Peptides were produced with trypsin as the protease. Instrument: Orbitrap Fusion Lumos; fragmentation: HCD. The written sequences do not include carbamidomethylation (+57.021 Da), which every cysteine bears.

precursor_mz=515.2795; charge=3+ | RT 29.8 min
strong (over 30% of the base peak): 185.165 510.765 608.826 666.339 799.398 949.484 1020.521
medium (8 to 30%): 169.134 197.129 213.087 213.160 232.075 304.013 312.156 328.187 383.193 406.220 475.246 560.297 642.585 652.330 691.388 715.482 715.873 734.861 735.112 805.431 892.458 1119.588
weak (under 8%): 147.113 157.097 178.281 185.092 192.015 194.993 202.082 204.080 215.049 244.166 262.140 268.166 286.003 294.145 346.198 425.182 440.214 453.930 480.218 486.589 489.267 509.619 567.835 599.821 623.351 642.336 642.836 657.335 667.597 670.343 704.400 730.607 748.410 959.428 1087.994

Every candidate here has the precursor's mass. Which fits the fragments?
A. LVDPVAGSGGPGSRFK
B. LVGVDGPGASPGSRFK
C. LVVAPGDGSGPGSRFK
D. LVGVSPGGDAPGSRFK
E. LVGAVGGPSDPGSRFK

Option A, LVDPVAGSGGPGSRFK. The number of matched b and y ions is 17 for A, 6 for B, 8 for C, 6 for D and 6 for E.

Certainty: 99%
Fragment annotation: 147.113 = y1, 169.134 = internal-PV-CO, 185.092 = internal-DP-CO, 185.165 = a2, 197.129 = internal-PV, 202.082 = internal-GSG, 213.087 = internal-DP, 213.160 = b2, 268.166 = internal-PVA, 312.156 = internal-VDP, 328.187 = b3, 346.198 = y6^2, 383.193 = internal-DPVA, 406.220 = y13^3, 475.246 = y10^2, 510.765 = y11^2, 560.297 = y12^2, 599.821 = y13-H2O^2, 608.826 = y13^2, 657.335 = y14-H2O^2, 666.339 = y14^2, 691.388 = y6, 715.873 = y15^2, 748.410 = y7, 805.431 = y8, 892.458 = y9, 949.484 = y10, 1020.521 = y11, 1119.588 = y12
Probably co-isolated: ACFYNLDK/2 at m/z 515.74, with 232.075 = b2, 262.140 = y2, 489.267 = y4, 652.330 = y5, 799.398 = y6, 959.428 = y7